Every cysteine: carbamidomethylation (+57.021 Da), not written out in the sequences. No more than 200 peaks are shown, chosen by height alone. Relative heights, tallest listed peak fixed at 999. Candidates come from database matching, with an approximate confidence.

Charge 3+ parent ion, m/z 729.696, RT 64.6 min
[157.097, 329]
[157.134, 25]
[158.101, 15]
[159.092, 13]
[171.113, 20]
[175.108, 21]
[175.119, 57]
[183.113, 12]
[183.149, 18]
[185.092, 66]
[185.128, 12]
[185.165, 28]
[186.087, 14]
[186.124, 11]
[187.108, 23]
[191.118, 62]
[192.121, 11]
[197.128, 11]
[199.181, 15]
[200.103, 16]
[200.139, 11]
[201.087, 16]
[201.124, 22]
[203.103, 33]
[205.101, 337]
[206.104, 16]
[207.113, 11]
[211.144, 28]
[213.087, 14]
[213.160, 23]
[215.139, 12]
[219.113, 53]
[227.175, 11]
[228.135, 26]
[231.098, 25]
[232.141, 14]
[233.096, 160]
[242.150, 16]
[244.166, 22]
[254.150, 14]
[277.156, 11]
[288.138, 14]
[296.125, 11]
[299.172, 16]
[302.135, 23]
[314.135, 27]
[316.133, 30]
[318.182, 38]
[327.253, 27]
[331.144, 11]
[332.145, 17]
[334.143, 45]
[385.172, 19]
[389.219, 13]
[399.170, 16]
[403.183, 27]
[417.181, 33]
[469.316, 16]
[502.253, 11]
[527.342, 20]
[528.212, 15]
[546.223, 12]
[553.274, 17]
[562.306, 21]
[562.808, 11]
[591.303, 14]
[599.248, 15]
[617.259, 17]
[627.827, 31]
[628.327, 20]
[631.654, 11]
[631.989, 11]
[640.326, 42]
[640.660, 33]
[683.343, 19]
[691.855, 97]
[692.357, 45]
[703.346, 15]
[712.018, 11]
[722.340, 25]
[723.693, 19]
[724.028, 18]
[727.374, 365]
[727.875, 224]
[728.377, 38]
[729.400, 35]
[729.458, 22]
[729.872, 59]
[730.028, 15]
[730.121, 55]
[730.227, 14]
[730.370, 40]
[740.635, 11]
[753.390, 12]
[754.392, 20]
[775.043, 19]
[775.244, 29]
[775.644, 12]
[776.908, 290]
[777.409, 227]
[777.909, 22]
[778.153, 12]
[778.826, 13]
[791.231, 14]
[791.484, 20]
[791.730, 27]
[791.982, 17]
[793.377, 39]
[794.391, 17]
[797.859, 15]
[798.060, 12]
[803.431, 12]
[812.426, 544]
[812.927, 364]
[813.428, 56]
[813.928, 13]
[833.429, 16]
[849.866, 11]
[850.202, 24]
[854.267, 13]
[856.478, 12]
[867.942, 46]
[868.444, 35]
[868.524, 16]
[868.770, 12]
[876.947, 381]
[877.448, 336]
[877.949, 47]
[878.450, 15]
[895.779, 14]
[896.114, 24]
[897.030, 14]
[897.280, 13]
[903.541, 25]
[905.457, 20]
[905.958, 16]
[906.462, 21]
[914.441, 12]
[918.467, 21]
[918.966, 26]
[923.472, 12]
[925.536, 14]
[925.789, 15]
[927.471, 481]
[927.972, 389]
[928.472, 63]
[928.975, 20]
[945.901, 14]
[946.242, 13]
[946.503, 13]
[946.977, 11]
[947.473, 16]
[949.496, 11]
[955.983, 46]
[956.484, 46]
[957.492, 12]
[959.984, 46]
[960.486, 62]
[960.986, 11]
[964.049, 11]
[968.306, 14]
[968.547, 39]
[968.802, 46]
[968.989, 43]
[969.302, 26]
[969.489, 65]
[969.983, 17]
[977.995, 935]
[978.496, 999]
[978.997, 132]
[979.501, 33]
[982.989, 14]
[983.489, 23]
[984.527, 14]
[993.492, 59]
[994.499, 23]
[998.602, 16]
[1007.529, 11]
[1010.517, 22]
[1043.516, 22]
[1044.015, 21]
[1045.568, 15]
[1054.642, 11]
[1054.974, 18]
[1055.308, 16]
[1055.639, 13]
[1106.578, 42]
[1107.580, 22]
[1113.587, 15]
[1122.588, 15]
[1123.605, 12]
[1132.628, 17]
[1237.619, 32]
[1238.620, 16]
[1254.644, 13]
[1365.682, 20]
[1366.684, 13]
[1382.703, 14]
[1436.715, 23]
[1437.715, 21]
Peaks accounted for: 978.496: y17^2 13C; 977.995: y17^2; 812.426: y14^2; 927.471: y16^2; 927.972: y16^2 13C; 876.947: y15^2; 727.374: y12^2; 812.927: y14^2 13C; 205.101: a2; 877.448: y15^2 13C; 776.908: y13^2; 777.409: y13^2 13C; 727.875: y12^2 13C; 233.096: b2; 978.997: y17^2 13C2; 691.855: y11^2; 185.092: internal TT-H2O; 969.489: y17-NH3^2; 928.472: y16^2 13C2; 993.492: y8-NH3; 175.119: y1; 813.428: y14^2 13C2; 877.949: y15^2 13C2; 867.942: y15-H2O^2; 692.357: y11^2 13C; 334.143: b3; 968.989: y17-H2O^2; 1106.578: y9-NH3; 793.377: y6-NH3; 728.377: y12^2 13C2; 868.444: y15-H2O^2 13C; 979.501: y17^2 13C3; 417.181: b4-H2O; 203.103: internal TT; 1237.619: y10-NH3; 627.827: y10^2; 316.133: b3-H2O; 403.183: internal TTEA; 314.135: internal TTE-H2O; 918.966: y16-NH3^2; 722.340: y5-NH3; 157.134: internal IA-CO; 231.098: internal TE; 1436.715: y12-NH3; 994.499: y8-NH3 13C; 302.135: internal TEA; 1010.517: y8; 201.124: internal LS; 777.909: y13^2 13C2; 1107.580: y9-NH3 13C; 1043.516: y18^2; 1437.715: y12-NH3 13C; 918.467: y16-H2O^2; 562.306: y9^2; 1044.015: y18^2 13C; 175.108: internal TT-CO; 906.462: y7-NH3; 171.113: internal AV; 1365.682: y11-NH3; 628.327: y10^2 13C; 928.975: y16^2 13C3; 723.693: precursor-H2O^3; 683.343: y11-NH3^2; 724.028: precursor-H2O^3 13C; 332.145: internal TTE; 969.983: y17-NH3^2 13C; 617.259: b6-H2O; 206.104: a2 13C; 200.103: internal AQ; 201.087: internal EA; 299.172: internal VAQ; 1238.620: y10-NH3 13C; 242.150: internal AVA; 878.450: y15^2 13C3; 591.303: y4-NH3; 1382.703: y11; 213.087: internal TE-H2O; 1366.684: y11-NH3 13C; 1254.644: y10; 813.928: y14^2 13C3; 185.128: internal IA; 546.223: b5-H2O; 183.113: internal LS-H2O; 1123.605: y9; 331.144: internal AQM; 562.808: y9^2 13C
Assignment: TMTTEAVAQMLSIAMYNRR [high, 99%]
Modified residues: none
Molecular formula: C91H155N27O29S3
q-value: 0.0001
From protein: Proteasome subunit beta type-1 (Prosbeta6, P40304)
Protein positions: 102-120
Species: Drosophila melanogaster

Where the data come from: Source species: Drosophila melanogaster. Sample details: material: ovary; genotype: transgenic Zucchini-TurboID; treatment: bait: Zucchini-TurboID; extract: streptavidin-enriched biotinylated peptides. The digest was prepared with trypsin. Instrument: Orbitrap Eclipse; fragmentation: HCD.